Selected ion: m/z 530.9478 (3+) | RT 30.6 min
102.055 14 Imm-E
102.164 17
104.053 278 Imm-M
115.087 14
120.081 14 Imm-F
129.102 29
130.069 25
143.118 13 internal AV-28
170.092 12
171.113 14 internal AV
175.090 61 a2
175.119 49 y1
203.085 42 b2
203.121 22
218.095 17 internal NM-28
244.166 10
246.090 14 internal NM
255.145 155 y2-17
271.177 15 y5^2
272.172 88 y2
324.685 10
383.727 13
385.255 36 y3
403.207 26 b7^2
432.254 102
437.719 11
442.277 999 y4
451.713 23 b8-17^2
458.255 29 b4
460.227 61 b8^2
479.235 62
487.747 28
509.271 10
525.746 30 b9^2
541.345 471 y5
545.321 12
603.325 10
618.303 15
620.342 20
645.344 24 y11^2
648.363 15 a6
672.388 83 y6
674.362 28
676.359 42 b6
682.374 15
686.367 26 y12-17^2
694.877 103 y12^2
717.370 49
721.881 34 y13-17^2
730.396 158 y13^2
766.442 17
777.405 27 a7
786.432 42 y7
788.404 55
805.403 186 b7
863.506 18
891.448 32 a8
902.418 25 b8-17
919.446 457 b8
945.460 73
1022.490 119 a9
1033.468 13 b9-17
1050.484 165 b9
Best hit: MAVRFAENMVGLPR 99%
Molecular formula: C69H115N21O18S2 | Calculated monoisotopic mass: 1589.8170 Da | Bond coverage: 12 of 13 | From protein: Uncharacterized protein (Amuc_1569, B2ULK3) | Taxon: Akkermansia muciniphila | Measured neutral mass: 1589.822 Da

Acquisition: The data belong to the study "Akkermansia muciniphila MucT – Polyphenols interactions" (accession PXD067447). This one is from Akkermansia muciniphila ATCC BAA-835. Sample conditions: strain: MucT (ATCC BAA-835); material: cells; medium: basal medium; treatment: vehicle control; time: 21 h. Enzyme used for proteolysis: trypsin. For these measurements the instrument was Orbitrap Exploris 480 and fragmentation was done by HCD.